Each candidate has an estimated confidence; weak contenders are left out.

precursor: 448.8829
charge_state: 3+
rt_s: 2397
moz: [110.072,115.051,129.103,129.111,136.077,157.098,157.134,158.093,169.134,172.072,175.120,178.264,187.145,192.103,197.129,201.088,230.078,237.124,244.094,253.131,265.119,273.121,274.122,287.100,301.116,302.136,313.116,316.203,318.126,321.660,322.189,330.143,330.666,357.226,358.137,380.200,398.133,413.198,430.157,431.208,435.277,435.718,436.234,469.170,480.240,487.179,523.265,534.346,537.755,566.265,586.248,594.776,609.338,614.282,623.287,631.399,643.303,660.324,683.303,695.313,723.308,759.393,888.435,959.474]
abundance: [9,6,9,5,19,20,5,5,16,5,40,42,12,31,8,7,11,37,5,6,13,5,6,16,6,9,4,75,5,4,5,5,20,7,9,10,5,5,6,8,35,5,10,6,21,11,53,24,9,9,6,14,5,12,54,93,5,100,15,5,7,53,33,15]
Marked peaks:
175.120: y1
322.189: y2
436.234: y3
523.265: y4
660.324: y5
330.666: y5++
759.393: y6
380.200: y6++
888.435: y7
959.474: y8
480.240: y8++
537.755: y9++
566.265: y10++
594.776: y11++
623.287: y12++
157.098: b2
586.248: b7
158.093: y1-NH3
643.303: y5-NH3
321.660: y5-H2O++
435.718: y7-H2O++
614.282: y12-H2O++
253.131: b4-H2O
129.103: a2
115.051: GG internal
172.072: GGG internal
201.088: AE internal
230.078: GGD internal
244.094: GDA internal
287.100: GGGD internal
301.116: GGDA internal
110.072: immonium H
Best hit: VGGGDAEVHSNFR - 0.99
PTMs: none | Chemical formula: C56H85N19O20 | Theoretical neutral mass: 1343.6218 Da | Error: +3.7 ppm | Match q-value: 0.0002 | Organism: Rhizobium etli

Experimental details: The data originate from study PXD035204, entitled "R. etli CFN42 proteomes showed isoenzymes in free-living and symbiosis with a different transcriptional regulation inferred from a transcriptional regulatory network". In terms of species, the sample is from Rhizobium etli CFN 42. The sample: strain: CFN42; material: bacteroids from root nodules; setting: symbiosis with Phaseolus vulgaris; time: 18 days post-inoculation. Cleavage enzyme: trypsin. Recorded with HCD fragmentation (instrument: LTQ).